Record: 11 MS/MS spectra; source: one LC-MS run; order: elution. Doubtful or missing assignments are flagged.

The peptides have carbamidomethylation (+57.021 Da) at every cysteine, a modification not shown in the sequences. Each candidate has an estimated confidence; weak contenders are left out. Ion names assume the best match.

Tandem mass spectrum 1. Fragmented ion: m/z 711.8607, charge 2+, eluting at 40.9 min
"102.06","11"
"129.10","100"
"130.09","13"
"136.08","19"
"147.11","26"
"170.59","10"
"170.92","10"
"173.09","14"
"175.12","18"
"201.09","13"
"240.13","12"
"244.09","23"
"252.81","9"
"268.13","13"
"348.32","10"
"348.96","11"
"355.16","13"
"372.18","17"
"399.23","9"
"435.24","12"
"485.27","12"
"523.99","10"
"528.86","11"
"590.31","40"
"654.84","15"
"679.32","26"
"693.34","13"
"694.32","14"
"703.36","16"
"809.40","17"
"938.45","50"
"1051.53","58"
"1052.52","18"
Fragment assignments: 147.11 y1, 809.40 y6, 938.45 y7, 1051.53 y8, 590.31 y9++, 654.84 y10++, 244.09 b2, 372.18 b3, 485.27 b4, 129.10 y1-H2O, 130.09 y1-NH3, 355.16 b3-NH3, 703.36 prec-NH3++, 102.06 E immonium, 136.08 Y immonium
Top candidate: NEKIEEEYQIK (probable, 95%)
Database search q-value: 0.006
Measured neutral mass: 1421.707 Da

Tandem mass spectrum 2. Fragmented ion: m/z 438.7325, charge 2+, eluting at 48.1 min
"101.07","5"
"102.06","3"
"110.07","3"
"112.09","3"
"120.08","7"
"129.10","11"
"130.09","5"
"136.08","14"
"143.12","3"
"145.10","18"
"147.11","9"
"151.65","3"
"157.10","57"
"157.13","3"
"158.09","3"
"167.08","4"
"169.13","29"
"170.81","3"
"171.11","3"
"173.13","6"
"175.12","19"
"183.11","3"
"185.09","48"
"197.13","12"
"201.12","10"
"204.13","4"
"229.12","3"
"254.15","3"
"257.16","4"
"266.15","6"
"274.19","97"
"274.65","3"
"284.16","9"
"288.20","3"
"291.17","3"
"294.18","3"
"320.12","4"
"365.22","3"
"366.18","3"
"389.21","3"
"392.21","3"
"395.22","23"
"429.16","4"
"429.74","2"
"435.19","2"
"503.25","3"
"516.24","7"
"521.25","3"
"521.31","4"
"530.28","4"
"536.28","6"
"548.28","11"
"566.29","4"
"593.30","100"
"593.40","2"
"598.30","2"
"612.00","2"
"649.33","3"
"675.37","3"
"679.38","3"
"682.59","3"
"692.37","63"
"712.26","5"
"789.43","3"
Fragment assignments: 175.12 y1, 593.30 y5, 692.37 y6, 789.43 y7, 395.22 y7++, 185.09 b2, 284.16 b3, 158.09 y1-NH3, 167.08 b2-H2O, 266.15 b3-H2O, 157.10 a2, 143.12 internal-VA-CO, 169.13 internal-PV-CO, 171.11 internal-VA, 197.13 internal-PV, 102.06 E immonium, 112.09 R-NH3 immonium, 120.08 F immonium
Top candidate: SPVAAFER (uncertain, 40%); or something unlisted (uncertain, 60%)
Measured neutral mass: 875.450 Da

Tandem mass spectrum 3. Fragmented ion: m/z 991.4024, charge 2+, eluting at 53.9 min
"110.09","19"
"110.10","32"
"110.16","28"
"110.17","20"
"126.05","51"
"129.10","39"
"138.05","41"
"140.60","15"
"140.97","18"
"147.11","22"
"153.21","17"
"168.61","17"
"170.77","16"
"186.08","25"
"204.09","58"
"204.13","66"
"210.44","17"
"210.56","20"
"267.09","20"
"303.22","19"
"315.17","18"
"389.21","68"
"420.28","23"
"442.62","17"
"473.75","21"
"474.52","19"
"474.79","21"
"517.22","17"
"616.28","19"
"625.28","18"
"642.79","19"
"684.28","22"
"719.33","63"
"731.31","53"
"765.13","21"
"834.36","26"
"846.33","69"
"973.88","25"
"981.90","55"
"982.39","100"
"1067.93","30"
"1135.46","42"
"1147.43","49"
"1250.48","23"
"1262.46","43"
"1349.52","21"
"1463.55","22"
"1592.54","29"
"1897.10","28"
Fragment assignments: none
Top candidate: unassigned
Measured neutral mass: 1980.790 Da

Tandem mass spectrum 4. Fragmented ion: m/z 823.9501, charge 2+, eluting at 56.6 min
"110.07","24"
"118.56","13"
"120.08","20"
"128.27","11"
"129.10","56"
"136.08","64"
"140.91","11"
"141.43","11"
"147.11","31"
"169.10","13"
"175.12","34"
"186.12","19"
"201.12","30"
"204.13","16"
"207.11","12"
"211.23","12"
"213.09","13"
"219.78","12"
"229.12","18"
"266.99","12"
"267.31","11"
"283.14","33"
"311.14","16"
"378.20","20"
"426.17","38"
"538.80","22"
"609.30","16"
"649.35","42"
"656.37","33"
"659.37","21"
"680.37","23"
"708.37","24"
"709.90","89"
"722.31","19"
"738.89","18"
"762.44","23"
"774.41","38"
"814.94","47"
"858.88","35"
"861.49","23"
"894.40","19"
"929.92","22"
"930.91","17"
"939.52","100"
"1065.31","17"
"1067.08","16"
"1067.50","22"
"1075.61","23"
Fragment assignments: 147.11 y1, 204.13 y2, 378.20 y4, 649.35 y7, 762.44 y8, 861.49 y9, 1075.61 y11, 659.37 y14++, 709.90 y15++, 774.41 y16++, 229.12 b2, 129.10 y1-H2O, 186.12 y2-H2O, 201.12 a2, 814.94 prec-H2O++
Top candidate: VETGGKDVVLGTLSSGK (secure, 98%)
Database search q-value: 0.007
Measured neutral mass: 1645.886 Da

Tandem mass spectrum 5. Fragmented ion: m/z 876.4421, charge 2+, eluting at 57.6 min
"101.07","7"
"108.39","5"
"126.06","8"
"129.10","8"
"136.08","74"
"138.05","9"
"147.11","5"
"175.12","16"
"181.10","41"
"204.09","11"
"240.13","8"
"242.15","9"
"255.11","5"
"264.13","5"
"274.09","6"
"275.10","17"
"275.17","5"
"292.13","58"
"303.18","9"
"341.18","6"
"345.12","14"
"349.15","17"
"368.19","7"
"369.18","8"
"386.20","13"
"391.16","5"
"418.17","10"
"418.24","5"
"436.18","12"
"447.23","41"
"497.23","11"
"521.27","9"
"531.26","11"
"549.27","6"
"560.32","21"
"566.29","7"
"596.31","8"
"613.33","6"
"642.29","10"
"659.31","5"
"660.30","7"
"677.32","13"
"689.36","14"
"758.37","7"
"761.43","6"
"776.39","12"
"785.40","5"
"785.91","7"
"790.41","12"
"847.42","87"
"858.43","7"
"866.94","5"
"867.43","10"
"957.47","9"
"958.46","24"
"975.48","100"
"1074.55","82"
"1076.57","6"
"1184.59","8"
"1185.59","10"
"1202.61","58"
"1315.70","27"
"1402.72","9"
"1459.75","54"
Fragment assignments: 175.12 y1, 303.18 y3, 447.23 y5, 560.32 y6, 689.36 y7, 790.41 y8, 847.42 y9, 975.48 y10, 1074.55 y11, 1202.61 y12, 1315.70 y13, 1402.72 y14, 1459.75 y15, 292.13 b2, 349.15 b3, 436.18 b4, 549.27 b5, 677.32 b6, 776.39 b7, 957.47 y10-H2O, 958.46 y10-NH3, 1184.59 y12-H2O, 1185.59 y12-NH3, 785.40 y16-H2O++, 275.10 b2-NH3, 418.17 b4-H2O, 531.26 b5-H2O, 659.31 b6-H2O, 660.30 b6-NH3, 758.37 b7-H2O, 264.13 a2, 521.27 a5, 866.94 prec-H2O++, 867.43 prec-NH3++, 242.15 internal-LQ, 386.20 internal-QGSL, 101.07 Q immonium, 136.08 Y immonium, 785.91 y16-H2O++ isotope
Top candidate: YQGSLQVQGTEIGSGAR selected as M+1 (probable, 90%)
Measured neutral mass: 1750.870 Da (M+1 peak)

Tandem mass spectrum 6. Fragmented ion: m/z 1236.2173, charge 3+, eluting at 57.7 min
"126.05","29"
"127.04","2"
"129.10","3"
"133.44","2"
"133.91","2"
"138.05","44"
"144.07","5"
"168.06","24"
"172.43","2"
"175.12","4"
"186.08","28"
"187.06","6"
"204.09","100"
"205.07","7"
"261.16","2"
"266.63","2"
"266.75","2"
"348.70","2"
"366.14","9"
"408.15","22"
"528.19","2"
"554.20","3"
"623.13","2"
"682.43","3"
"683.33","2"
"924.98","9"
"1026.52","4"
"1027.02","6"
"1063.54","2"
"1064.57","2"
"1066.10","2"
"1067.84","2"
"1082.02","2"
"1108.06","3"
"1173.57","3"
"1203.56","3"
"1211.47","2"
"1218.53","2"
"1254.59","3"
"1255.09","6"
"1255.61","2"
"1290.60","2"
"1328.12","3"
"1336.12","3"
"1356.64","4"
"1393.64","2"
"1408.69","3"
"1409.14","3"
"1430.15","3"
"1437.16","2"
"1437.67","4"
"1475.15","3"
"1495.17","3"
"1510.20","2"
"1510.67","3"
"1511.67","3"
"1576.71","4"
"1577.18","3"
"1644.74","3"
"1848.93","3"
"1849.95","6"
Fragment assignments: none
Top candidate: no confident match
Measured neutral mass: 3705.630 Da

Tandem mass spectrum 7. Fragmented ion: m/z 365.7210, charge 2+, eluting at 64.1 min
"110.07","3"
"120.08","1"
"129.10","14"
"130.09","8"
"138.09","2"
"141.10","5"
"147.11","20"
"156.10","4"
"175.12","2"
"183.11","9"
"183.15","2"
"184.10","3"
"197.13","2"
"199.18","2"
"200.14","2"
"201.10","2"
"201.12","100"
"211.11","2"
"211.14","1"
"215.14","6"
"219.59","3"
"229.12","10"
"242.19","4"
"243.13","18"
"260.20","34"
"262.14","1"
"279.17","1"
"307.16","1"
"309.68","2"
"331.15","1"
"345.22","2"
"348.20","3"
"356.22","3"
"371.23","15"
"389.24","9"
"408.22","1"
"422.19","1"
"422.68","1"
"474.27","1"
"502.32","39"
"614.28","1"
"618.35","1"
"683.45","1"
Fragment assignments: none
Top candidate: no confident match
Measured neutral mass: 729.427 Da

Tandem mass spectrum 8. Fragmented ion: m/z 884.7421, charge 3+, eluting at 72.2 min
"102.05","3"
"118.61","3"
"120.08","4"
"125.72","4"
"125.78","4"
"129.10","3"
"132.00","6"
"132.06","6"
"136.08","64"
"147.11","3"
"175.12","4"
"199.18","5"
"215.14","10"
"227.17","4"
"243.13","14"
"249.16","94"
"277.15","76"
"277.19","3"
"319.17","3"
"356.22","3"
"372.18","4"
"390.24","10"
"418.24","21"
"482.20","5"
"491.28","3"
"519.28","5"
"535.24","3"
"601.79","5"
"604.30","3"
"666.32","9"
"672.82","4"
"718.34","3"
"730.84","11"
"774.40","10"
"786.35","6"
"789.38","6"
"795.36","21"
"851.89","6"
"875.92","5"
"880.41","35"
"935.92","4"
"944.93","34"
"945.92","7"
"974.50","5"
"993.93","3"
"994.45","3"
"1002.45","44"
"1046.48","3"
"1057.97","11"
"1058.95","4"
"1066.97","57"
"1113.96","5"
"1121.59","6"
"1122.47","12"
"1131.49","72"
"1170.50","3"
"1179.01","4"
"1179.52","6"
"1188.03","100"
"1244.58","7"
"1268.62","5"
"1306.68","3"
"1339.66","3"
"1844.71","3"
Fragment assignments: none
Top candidate: not identified
Measured neutral mass: 2651.204 Da

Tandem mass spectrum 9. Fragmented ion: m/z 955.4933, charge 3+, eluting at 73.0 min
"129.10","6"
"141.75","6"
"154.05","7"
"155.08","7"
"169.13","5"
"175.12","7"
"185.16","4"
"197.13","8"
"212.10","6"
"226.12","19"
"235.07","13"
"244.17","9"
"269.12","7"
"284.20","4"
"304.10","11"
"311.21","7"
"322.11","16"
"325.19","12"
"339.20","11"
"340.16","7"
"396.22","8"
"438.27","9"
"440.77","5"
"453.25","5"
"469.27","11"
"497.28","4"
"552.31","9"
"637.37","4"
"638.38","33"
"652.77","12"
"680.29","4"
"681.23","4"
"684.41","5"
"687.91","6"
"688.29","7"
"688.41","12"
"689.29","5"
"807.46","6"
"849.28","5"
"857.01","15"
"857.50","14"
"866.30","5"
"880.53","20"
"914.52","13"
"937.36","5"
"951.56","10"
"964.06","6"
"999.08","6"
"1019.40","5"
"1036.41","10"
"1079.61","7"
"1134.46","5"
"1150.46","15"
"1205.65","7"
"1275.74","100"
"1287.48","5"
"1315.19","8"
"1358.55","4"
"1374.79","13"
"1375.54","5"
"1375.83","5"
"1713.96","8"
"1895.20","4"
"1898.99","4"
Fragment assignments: none
Top candidate: unknown
Measured neutral mass: 2863.458 Da

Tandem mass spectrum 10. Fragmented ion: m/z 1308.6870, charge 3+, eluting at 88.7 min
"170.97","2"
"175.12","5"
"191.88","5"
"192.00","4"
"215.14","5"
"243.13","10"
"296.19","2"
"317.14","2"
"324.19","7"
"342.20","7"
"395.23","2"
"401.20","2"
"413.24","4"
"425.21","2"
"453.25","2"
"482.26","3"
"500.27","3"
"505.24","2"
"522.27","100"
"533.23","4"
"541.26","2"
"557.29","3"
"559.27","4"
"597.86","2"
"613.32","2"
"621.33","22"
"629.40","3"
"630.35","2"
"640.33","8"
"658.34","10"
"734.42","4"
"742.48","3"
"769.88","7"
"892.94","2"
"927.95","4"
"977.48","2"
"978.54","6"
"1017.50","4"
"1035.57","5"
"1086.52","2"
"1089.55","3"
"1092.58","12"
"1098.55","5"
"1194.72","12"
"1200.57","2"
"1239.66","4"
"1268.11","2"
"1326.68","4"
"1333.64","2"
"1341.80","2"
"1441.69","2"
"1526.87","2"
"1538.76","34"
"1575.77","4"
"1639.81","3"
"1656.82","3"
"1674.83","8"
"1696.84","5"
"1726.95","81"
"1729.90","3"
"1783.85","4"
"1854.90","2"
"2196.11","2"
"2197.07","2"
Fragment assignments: none
Top candidate: unassigned
Measured neutral mass: 3923.039 Da

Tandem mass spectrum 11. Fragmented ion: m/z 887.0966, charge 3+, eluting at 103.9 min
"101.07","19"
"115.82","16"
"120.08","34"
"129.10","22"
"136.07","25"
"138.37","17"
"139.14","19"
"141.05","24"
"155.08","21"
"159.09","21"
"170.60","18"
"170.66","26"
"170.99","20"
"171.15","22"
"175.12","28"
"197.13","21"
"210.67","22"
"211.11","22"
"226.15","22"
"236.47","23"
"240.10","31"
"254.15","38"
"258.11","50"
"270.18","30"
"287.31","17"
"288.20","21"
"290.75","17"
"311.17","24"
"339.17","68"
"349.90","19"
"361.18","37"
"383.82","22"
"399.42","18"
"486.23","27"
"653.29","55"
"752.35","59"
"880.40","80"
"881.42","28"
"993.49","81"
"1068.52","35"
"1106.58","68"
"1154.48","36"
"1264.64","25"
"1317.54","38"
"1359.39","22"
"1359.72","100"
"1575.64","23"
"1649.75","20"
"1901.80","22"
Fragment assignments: none
Top candidate: no confident match
Measured neutral mass: 2658.268 Da

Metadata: Sample source (organism): Marchantia polymorpha. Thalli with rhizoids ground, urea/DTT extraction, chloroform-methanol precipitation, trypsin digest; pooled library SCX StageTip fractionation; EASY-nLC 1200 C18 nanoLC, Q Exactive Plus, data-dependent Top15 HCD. The protease here was trypsin. Peptides were fragmented with HCD and the spectra were recorded on Q Exactive Plus.